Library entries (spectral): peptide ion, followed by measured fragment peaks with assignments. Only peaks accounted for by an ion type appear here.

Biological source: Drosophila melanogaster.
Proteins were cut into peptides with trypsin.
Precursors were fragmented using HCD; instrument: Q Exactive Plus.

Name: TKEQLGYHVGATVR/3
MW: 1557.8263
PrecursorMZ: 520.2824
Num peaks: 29
110.07 40 imm(H)
136.08 12 imm(Y)
175.12 17 y(1)
212.14 11 b(2)-H2O
230.15 33 b(2)
240.10 11 int EQ-H2O
258.11 15 int EQ
359.19 11 b(3)
370.21 25 y(7) 2+
446.27 7 y(4)
479.24 29 b(8) 2+
480.26 16 y(9) 2+
486.60 23 y(13) 3+
503.29 100 y(5)
514.28 9 p-H2O 3+
536.80 30 y(10) 2+
591.82 13 y(11)-H2O 2+
592.32 25 y(11)-NH3 2+
600.83 12 y(11) 2+
602.36 54 y(6)
656.34 44 y(12)-H2O 2+
665.35 72 y(12) 2+
729.40 9 y(13) 2+
739.42 31 y(7)
820.42 12 b(7)
902.49 6 y(8)
957.48 8 b(8)
959.50 20 y(9)
1072.59 10 y(10)
Est. probability: 99%

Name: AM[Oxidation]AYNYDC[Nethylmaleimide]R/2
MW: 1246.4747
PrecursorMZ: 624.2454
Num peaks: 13
136.08 28 imm(Y)
155.08 27 b(2)-CH4SO
175.12 28 y(1)
219.08 75 b(2)
226.12 13 b(3)-CH4SO
290.12 37 b(3)
403.18 59 y(2)
518.20 10 y(3)
592.24 23 p-CH4SO 2+
681.27 15 y(4)
795.31 40 y(5)
958.37 43 y(6)
1029.41 100 y(7)
Est. probability: 99%

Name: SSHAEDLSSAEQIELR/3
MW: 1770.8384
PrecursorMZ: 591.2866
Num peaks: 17
159.08 21 int SA
175.12 66 y(1)
245.08 22 int ED
288.20 71 y(2)
417.25 81 y(3)
530.33 100 y(4)
627.24 67 b(6)
641.36 26 y(5)-NH3
658.39 100 y(5)
740.32 52 b(7)
769.42 21 y(6)-H2O
787.43 88 y(6)
809.34 27 b(8)-H2O
858.47 44 y(7)
896.37 32 b(9)-H2O
945.50 35 y(8)
967.41 20 b(10)-H2O
Est. probability: 99%

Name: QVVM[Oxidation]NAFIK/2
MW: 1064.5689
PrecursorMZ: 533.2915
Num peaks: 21
84.05 17 imm(Q-NH3)
84.08 38 imm(K-NH3)
86.10 100 imm(L/I)
87.06 8 imm(N)
101.07 11 a(1)
104.05 9 imm(M)
120.08 31 imm(F)
129.10 48 y(1)-H2O
130.09 19 y(1)-NH3
147.11 43 y(1)
200.14 24 a(2)
210.12 7 b(2)-H2O
228.13 11 b(2)
260.20 13 y(2)
419.73 11 y(7) 2+
524.29 41 p-H2O 2+
592.35 9 y(5)
739.38 18 y(6)
774.45 9 y(7)-CH4SO
788.37 10 b(7)-H2O
838.45 17 y(7)
Est. probability: 99%

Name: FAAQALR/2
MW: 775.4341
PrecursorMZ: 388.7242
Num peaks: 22
84.05 1 imm(Q-NH3)
86.10 9 imm(L/I)
101.07 2 imm(Q)
115.09 2 int AA-CO
120.08 100 imm(F)
143.08 2 int AA
175.12 8 y(1)
191.12 48 a(2)
200.10 3 int AQ
219.11 31 b(2)
244.15 2 y(4) 2+
271.14 2 int AAQ
271.16 2 y(5)-NH3 2+
279.67 2 y(5) 2+
288.20 3 y(2)
290.15 3 b(3)
342.21 2 y(3)-NH3
359.24 11 y(3)
470.27 2 y(4)-NH3
487.30 13 y(4)
558.34 52 y(5)
629.37 22 y(6)
Est. probability: 99%